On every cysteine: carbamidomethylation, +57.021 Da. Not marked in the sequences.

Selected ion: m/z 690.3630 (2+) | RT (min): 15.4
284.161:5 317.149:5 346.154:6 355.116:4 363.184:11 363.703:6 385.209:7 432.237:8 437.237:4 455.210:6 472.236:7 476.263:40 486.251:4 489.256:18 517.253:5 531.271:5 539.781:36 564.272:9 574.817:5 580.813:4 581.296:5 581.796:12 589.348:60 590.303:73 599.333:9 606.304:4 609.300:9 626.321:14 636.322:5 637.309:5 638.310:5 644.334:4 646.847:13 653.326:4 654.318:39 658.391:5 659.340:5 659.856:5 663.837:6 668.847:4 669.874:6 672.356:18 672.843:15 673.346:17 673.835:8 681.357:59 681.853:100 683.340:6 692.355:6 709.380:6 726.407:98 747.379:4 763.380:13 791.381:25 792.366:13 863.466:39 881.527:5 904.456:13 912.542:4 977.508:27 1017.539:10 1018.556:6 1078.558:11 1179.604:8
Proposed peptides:
- SLTTNHHIIMGR (confidence 99%)
Mods: none | Molecular formula: C58H98N20O17S | Error: -1.8 ppm | Explained intensity: 77% | Order not fixed by the main ion series: M10-R12
Fragment assignments:
* 681.853 = p-NH3^2
* 726.407 = y6
* 590.303 = y10^2
* 589.348 = y5
* 681.357 = p-H2O^2
* 476.263 = y4
* 654.318 = b6
* 863.466 = y7
* 539.781 = y9^2
* 977.508 = y8
* 791.381 = b7
* 489.256 = y8^2
* 626.321 = a6
* 904.456 = b8
* 763.380 = a7
* 646.847 = y11^2
* 581.796 = y10-NH3^2
* 363.184 = y3
* 1078.558 = y9
* 1017.539 = b9
* 1179.604 = y10
* 432.237 = y7^2
* 385.209 = b4-H2O
* 709.380 = y6-NH3
* 363.703 = y6^2
* 346.154 = y3-NH3
* 284.161 = b3-H2O
* 581.296 = y10-H2O^2
* 517.253 = b5
* 531.271 = y9-NH3^2

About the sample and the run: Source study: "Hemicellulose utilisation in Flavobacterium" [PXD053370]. The biological source of the sample is Flavobacterium sp. F52. Conditions of this sample: strain: DSM2064 (UW101); material: whole cells; medium: minimal A medium with xyloglucan. Enzyme used for proteolysis: trypsin. The mass spectrometer used for acquisition was Orbitrap Fusion.